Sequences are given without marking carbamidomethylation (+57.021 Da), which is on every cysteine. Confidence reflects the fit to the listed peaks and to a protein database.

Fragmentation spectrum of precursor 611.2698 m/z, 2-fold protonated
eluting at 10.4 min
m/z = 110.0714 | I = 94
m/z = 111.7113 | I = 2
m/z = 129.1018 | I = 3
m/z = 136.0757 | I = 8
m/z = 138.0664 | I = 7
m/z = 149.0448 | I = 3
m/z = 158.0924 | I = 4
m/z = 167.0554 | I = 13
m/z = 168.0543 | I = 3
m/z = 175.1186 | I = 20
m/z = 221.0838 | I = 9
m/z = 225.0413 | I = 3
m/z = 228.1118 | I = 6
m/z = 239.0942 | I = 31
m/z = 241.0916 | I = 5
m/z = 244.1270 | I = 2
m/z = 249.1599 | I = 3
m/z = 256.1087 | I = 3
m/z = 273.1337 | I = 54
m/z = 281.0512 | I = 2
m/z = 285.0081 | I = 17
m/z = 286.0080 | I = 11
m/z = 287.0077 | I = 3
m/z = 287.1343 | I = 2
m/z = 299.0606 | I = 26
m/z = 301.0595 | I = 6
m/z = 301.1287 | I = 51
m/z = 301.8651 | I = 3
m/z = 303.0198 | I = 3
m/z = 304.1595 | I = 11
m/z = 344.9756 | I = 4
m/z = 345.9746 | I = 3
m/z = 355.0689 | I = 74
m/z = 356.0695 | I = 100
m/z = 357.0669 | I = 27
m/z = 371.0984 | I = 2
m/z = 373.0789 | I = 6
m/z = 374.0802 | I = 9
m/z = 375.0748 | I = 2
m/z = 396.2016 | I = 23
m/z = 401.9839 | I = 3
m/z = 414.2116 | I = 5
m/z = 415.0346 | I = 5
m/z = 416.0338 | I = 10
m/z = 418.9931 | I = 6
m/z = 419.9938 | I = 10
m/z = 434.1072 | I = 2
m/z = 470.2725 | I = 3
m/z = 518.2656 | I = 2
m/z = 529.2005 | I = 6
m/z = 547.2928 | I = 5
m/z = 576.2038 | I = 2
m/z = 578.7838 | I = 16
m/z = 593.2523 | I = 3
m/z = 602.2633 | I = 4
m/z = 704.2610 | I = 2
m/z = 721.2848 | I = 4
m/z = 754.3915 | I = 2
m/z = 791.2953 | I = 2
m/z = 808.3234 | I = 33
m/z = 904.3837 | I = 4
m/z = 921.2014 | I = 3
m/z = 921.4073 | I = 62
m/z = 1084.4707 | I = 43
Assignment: HYISQCEER
Chance of being right: 0.99
PTMs: only the fixed ones | Elemental formula: C50H76N16O18S | Monoisotopic mass: 1220.5244 Da | Intensity explained: 48% | Bond coverage: 6 of 8 | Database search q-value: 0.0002
Fragment annotation: {"imm(H)": 110.0714, "imm(Y)": 136.0757, "y1-NH3": 158.0924, "y1": 175.1186, "a2": 273.1337, "y2-NH3": 287.1343, "b2": 301.1287, "y2": 304.1595, "b3-H2O": 396.2016, "b3": 414.2116, "y4-NH3": 576.2038, "precursor-H2O^2": 602.2633, "y5-NH3": 704.2610, "y5": 721.2848, "y6-NH3": 791.2953, "y6": 808.3234, "y7-NH3": 904.3837, "y7": 921.4073, "y8": 1084.4707}

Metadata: Digestion of the proteins employed trypsin. Fragmentation by HCD; spectra measured on Q Exactive.